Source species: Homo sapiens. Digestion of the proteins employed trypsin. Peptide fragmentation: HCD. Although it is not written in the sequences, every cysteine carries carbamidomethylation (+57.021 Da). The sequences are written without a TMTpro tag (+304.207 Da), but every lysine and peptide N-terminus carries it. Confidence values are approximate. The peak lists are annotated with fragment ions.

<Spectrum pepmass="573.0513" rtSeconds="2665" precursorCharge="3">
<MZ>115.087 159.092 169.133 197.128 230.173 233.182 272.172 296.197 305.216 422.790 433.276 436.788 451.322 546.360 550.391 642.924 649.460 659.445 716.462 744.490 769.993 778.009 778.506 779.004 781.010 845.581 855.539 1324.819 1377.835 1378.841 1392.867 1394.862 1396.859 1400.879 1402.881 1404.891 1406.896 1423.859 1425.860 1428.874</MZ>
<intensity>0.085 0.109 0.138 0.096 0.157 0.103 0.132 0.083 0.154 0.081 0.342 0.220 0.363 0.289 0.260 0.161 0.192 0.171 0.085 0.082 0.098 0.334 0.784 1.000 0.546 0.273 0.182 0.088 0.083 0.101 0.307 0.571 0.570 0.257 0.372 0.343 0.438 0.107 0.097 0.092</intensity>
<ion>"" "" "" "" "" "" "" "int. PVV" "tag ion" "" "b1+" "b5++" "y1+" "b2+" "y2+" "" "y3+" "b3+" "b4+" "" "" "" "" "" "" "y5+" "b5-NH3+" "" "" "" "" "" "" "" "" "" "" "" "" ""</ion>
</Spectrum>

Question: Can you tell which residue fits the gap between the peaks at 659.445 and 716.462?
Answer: Gap 57.017: glycine (G), residue mass 57.021.

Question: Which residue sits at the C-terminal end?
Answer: The residue is lysine (K).

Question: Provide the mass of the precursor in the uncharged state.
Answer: The value is 1716.132 Da, the product of (m/z − 1.00728) and 3.

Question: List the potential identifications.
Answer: QIIGRPVVVK, 99%

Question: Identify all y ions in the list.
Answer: y1, y2, y3 and y5.

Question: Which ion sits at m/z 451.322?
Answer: Ion: y1+. m/z: 451.322. Corresponds to the last residue (K), charge 1+.

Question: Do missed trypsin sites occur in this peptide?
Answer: Count: 0.